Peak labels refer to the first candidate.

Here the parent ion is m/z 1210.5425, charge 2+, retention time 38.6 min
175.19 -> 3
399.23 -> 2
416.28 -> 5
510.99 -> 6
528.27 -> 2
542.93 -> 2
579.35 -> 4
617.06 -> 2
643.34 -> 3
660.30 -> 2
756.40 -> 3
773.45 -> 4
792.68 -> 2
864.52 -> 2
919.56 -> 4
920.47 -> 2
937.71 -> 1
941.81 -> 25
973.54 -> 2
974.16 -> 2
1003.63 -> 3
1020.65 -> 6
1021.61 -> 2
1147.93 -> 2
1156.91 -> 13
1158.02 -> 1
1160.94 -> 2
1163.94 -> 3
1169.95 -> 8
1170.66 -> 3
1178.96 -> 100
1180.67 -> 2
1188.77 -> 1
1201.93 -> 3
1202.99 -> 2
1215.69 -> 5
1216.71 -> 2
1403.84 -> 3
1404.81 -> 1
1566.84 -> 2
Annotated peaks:
m/z 175.19: y(1)
m/z 416.28: y(4)
m/z 579.35: y(5)
m/z 973.54: y(17)++
m/z 660.30: b(7)
m/z 773.45: b(8)
m/z 399.23: y(4)-NH3
m/z 528.27: b(6)-H2O
m/z 643.34: b(7)-NH3
m/z 756.40: b(8)-NH3
m/z 1566.84: b(15)-H2O
Suggested sequence: SGNTDANLYSTPDM(+15.99)TTRYPGSR
How sure: probable
Next best: none
Bonds covered: 6 of 21 | Protein's organism: Toxoplasma gondii | Measured neutral mass: 2419.070 Da | Residues the ladder does not order: S1-D5, A6-N7, Y9-R17, P19-S21

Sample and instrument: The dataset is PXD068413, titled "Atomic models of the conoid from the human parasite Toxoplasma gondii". Organism of origin: Toxoplasma gondii. Proteins were digested with trypsin. MS/MS acquired on Orbitrap Eclipse. Fragment m/z values are accurate only to about 0.5.